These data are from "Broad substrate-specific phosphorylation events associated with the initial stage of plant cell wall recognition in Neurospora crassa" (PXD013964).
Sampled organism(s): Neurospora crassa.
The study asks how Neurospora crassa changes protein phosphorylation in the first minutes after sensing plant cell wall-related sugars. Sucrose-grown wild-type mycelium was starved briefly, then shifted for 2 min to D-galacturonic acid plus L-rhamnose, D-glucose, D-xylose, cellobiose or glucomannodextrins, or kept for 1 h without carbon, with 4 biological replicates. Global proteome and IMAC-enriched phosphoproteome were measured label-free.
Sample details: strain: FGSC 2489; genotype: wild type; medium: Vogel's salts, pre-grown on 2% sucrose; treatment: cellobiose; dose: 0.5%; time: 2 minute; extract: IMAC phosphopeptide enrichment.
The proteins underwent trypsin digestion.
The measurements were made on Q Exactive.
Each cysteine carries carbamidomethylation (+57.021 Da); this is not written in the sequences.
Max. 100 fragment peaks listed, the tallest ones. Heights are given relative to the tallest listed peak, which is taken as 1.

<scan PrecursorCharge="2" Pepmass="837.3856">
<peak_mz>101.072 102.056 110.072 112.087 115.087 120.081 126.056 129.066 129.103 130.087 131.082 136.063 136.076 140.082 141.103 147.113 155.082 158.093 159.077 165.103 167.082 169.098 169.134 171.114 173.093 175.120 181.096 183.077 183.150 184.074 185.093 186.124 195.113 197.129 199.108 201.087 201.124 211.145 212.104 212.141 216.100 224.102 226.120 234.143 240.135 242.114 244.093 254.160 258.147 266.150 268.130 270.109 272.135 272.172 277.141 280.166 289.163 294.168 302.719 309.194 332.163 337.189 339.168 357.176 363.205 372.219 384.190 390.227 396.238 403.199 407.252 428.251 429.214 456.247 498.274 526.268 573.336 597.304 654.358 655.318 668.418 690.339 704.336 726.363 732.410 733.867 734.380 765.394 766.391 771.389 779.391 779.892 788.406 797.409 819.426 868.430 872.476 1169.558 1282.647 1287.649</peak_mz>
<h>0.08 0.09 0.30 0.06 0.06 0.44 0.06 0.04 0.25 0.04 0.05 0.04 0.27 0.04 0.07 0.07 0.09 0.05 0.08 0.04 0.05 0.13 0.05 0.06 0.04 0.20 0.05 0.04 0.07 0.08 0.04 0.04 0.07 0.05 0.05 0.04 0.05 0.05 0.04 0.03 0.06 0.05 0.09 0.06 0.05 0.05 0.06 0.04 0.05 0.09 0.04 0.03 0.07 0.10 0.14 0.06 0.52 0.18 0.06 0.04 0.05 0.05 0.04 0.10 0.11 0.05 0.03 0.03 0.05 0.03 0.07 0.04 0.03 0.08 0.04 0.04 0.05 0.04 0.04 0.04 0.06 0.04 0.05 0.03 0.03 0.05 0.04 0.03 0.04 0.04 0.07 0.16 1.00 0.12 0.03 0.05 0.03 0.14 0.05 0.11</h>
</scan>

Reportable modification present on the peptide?
Yes: phosphorylation on S5.

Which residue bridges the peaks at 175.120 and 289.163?
The gap comes to 114.043. The residue that fits is asparagine (N), residue mass 114.043.

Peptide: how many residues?
Its length is 14 residues.

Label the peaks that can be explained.
788.406 (p-H3PO4 2+) | 289.163 (y2) | 110.072 (imm(H)) | 175.120 (y1) | 294.168 (b2) | 1169.558 (y11-H3PO4) | 277.141 (b2-NH3) | 1287.649 (b12-H3PO4) | 102.056 (imm(E)) | 101.072 (imm(Q)) | 407.252 (b3) | 272.135 (y2-NH3) | 112.087 (imm(R-NH3)) | 372.219 (b7-H3PO4 2+) | 704.336 (y6) | 1282.647 (y12-H3PO4) | 158.093 (y1-NH3) | 390.227 (b3-NH3) | 872.476 (b8-H3PO4)

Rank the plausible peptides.
HRLPS[Phospho]IGEATQDNR
Probability: 0.90

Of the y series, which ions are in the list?
y1, y2 and y6.

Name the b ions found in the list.
b2 and b3.

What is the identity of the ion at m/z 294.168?
The ion b2 accounts for m/z 294.168: the first 2 residues (HR), charge 1+.

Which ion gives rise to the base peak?
m/z 788.406 = p-H3PO4 2+; the whole peptide after loss of phosphoric acid.